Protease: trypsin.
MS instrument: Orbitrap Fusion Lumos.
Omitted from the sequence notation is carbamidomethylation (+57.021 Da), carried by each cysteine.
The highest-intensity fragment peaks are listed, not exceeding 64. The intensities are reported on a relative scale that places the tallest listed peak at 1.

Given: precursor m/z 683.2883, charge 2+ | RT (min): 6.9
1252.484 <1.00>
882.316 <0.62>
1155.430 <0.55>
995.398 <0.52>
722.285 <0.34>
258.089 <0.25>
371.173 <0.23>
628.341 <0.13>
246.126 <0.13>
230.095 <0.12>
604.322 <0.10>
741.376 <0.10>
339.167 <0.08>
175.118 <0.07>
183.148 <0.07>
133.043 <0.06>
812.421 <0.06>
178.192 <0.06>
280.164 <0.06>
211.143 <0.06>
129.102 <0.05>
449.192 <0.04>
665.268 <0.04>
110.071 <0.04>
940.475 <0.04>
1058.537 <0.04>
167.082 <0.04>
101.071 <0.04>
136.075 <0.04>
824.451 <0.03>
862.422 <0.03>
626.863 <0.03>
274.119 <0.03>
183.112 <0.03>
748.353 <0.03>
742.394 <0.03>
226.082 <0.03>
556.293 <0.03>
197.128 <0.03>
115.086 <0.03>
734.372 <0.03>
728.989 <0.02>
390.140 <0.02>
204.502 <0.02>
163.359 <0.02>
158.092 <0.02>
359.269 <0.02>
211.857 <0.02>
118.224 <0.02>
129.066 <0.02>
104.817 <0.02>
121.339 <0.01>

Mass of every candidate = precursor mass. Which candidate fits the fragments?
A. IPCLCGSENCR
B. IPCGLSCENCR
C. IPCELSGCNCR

Choose A, IPCLCGSENCR. In terms of matched b and y ions, the counts are 10 for A, 7 for B and 7 for C.

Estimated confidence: confident
Peak labels: 175.12 -> y1; 449.19 -> y3; 665.27 -> y5; 722.29 -> y6; 882.32 -> y7; 995.40 -> y8; 1155.43 -> y9; 1252.48 -> y10; 211.14 -> b2; 371.17 -> b3; 158.09 -> y1-NH3; 183.15 -> a2; 230.10 -> PC-CO internal; 246.13 -> CL-CO internal; 258.09 -> PC internal; 274.12 -> CL internal; 133.04 -> imm. C(cam)